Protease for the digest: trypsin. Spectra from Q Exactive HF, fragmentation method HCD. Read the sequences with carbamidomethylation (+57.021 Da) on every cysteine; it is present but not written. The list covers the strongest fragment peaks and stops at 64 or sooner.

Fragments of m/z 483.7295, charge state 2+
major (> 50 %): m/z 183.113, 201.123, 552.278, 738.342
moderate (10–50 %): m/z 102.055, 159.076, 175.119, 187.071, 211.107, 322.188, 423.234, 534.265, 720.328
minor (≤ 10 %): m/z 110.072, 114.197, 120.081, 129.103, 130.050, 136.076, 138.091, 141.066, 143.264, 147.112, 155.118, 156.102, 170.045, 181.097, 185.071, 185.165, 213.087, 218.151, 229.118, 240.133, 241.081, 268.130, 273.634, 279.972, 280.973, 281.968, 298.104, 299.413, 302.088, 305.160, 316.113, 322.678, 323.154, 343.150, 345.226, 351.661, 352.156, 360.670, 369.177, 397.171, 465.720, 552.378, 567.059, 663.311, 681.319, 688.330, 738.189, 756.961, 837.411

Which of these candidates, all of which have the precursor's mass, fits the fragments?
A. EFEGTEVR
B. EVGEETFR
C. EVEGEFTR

Choice B, EVGEETFR. b and y ions matched to peaks: 2 for A, 8 for B and 6 for C.

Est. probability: 0.99
Annotated peaks:
102.055 → a1
120.081 → immonium F
159.076 → GE-CO internal
175.119 → y1
187.071 → GE internal
201.123 → a2
211.107 → b2-H2O
229.118 → b2
268.130 → b3-H2O
298.104 → GEE-H2O internal
305.160 → y2-NH3
316.113 → GEE internal
322.188 → y2
360.670 → y6-H2O 2+
397.171 → b4-H2O
423.234 → y3
534.265 → y4-H2O
552.278 → y4
663.311 → y5-H2O
681.319 → y5
720.328 → y6-H2O
738.342 → y6
837.411 → y7